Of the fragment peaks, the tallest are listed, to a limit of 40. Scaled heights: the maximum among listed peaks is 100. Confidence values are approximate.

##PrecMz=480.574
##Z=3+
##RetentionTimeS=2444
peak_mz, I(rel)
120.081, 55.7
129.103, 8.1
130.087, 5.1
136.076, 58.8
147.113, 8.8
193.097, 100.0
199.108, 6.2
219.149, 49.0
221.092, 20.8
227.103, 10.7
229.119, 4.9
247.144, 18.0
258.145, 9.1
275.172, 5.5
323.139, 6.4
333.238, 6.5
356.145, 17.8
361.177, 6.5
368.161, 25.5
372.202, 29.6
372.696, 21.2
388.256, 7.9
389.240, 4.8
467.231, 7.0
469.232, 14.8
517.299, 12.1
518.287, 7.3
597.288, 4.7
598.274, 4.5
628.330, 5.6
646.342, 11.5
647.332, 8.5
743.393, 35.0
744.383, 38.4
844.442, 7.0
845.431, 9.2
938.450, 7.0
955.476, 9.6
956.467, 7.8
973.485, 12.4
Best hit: GYFVQ[Deamidated]TPEELQK, 0.99
Molecular formula: C66H98N14O22 | Calculated monoisotopic mass: 1438.6980 Da | Intensity explained: 83% | Bond coverage: 10 of 11 | Residues the ladder does not order: G1-Y2
Annotation: 120.081 immonium F, 129.103 y1-H2O, 130.087 y1-NH3, 136.076 immonium Y, 147.113 y1, 193.097 a2, 199.108 internal TP, 219.149 internal FV-CO, 221.092 b2, 227.103 internal PE, 229.119 internal VQ[Deamidated], 247.144 internal FV, 258.145 y2-NH3, 275.172 y2, 356.145 internal PEE, 368.161 b3, 372.202 y6^2+, 388.256 y3, 467.231 b4, 469.232 internal PEEL, 517.299 y4, 597.288 internal PEELQ, 628.330 y5-H2O, 646.342 y5, 743.393 y6, 844.442 y7, 955.476 y8-H2O, 956.467 y8-NH3, 973.485 y8

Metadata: In terms of species, the sample is from Homo sapiens. The protease used was trypsin. MS2 fragmentation method: HCD.